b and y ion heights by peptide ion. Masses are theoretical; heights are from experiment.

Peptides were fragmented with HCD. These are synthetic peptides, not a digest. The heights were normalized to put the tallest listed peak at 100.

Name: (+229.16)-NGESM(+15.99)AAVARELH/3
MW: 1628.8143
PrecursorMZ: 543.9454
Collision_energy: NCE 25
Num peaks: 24
156.077 100 y1
269.161 31 y2
277.656 2 y4++
313.174 3 y5++
344.213 2 b1
362.709 10 y6++
398.227 15 y7++
401.235 3 b2
433.746 11 y8++
507.263 2 y9++
530.277 25 b3
550.779 7 y10++
554.305 10 y4
616.816 3 b10++
617.309 23 b4
625.342 38 y5
681.338 51 b11++
724.410 59 y6
737.880 100 b12++
764.345 16 b5
795.447 25 y7
835.382 11 b6
866.484 20 y8
906.419 10 b7

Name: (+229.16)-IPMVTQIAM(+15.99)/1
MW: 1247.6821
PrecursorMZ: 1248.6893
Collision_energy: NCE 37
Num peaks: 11
166.053 4 y1
237.090 6 y2
343.254 100 b1
350.174 2 y3
440.307 11 b2
571.348 41 b3
670.416 26 b4
771.464 22 b5
899.522 32 b6
1012.606 9 b7
1083.643 4 b8

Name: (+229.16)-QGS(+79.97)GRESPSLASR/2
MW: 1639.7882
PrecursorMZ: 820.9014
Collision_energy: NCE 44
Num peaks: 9
175.119 100 y1
262.151 21 y2
333.188 18 y3
358.229 59 b1
415.250 23 b2
446.272 12 y4
630.357 44 y6
717.389 47 y7
846.432 23 y8

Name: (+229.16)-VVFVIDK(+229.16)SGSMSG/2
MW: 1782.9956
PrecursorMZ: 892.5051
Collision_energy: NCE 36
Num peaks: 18
329.239 100 b1
428.307 77 b2
575.375 58 b3
630.410 15 b7++
673.926 12 b8++
674.444 58 b4
702.437 9 b9++
745.953 27 b10++
787.528 20 b5
811.473 12 b11++
854.989 14 b12++
882.455 54 y7
902.555 35 b6
997.482 26 y8
1110.566 28 y9
1209.635 14 y10
1356.703 31 y11
1455.771 24 y12

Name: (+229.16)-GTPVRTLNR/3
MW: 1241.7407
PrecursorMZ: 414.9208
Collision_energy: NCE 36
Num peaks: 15
175.119 44 y1
287.192 10 b1
289.162 7 y2
330.201 3 y5++
370.734 11 b5++
388.239 100 b2
402.246 13 y3
421.258 9 b6++
428.262 9 y7++
477.800 6 b7++
478.785 3 y8++
485.292 8 b3
503.294 38 y4
534.822 15 b8++
584.361 12 b4